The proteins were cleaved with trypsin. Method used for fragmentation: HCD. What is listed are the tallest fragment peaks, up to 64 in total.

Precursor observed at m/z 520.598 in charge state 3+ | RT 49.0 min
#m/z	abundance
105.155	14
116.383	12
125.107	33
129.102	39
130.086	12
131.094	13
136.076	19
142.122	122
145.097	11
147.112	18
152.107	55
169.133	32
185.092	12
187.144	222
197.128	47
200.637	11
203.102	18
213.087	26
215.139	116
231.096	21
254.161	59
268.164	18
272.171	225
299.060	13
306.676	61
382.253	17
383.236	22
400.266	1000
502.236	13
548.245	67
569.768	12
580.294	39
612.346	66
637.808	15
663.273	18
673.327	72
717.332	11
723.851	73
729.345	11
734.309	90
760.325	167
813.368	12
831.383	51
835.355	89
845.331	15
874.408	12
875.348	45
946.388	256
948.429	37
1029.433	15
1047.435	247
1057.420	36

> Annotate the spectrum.
147.112 (y(1)) | 400.266 (y(3)) | 200.637 (y(3)^2) | 612.346 (y(5)) | 306.676 (y(5)^2) | 580.294 (y(9)^2) | 637.808 (y(10)^2) | 673.327 (y(11)^2) | 723.851 (y(12)^2) | 215.139 (b(2)) | 129.102 (y(1)-H2O) | 130.086 (y(1)-NH3) | 382.253 (y(3)-H2O) | 383.236 (y(3)-NH3) | 197.128 (b(2)-H2O) | 268.164 (b(3)-H2O) | 187.144 (a(2)) | 185.092 (internal-DP-CO) | 213.087 (internal-DP) | 254.161 (internal-PR) | 548.245 (internal-DFRE)

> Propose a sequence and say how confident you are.
LTADFREDPDPRK
Estimated confidence: 99%

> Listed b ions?
b2.

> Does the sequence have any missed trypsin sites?
Missed cleavages: 2; C-terminal to R6 and R12.

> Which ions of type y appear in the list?
y1, y3, y5, y9, y10, y11 and y12.